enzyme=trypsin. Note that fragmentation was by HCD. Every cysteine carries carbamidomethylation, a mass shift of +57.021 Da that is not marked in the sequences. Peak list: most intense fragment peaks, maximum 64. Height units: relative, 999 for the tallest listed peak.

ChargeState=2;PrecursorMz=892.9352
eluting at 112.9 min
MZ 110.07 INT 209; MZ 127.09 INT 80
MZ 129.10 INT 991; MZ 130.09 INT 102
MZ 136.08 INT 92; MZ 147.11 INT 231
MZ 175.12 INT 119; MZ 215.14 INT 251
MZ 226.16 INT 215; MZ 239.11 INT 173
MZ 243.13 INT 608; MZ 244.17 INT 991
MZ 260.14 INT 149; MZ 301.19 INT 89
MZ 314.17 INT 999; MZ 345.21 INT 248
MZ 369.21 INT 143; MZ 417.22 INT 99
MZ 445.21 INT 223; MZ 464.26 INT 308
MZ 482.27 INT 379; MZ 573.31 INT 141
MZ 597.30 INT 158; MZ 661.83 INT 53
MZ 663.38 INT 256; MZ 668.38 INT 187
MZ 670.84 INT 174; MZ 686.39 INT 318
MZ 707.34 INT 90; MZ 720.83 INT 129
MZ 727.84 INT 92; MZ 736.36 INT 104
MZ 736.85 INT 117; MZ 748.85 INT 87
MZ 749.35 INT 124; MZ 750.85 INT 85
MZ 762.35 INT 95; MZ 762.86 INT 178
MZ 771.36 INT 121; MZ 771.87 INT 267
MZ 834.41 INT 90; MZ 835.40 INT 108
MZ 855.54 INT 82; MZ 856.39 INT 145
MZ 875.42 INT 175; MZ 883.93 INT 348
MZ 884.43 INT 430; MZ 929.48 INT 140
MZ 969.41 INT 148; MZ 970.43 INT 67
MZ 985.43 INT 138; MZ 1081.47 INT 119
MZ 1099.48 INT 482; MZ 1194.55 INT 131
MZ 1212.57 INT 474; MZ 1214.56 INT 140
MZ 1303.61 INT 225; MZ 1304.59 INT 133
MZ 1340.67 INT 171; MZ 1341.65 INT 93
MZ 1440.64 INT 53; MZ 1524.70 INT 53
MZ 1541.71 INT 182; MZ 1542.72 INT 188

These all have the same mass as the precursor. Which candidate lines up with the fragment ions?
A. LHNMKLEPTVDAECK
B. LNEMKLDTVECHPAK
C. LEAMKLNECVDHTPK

C: LEAMKLNECVDHTPK.

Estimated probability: 99%
Fragment assignments: 314.17 b3, 129.10 y1-H2O, 244.17 y2, 243.13 b2, 1099.48 y9, 1212.57 y10, 884.43 p-NH3²⁺, 482.27 y4, 883.93 p-H2O²⁺, 686.39 b6, 464.26 y4-H2O, 771.87 y13²⁺, 215.14 a2, 345.21 y3, 147.11 y1, 1303.61 b11, 445.21 b4, 226.16 y2-H2O, 110.07 immonium H, 1542.72 y13, 668.38 b6-H2O, 1541.71 b13, 670.84 y11²⁺, 239.11 internal HT, 1340.67 y11, 597.30 y5, 260.14 internal MK, 856.39 y7, 573.31 b5, 929.48 b8, 985.43 y8, 1194.55 y10-H2O, 720.83 b12²⁺, 771.36 b13²⁺, 1081.47 y9-H2O, 736.85 y12²⁺ iso1, 736.36 y12²⁺, 130.09 y1-NH3, 417.22 a4, 762.35 b13-H2O²⁺, 727.84 y12-NH3²⁺, 661.83 y11-H2O²⁺, 1440.64 b12, 1524.70 b13-NH3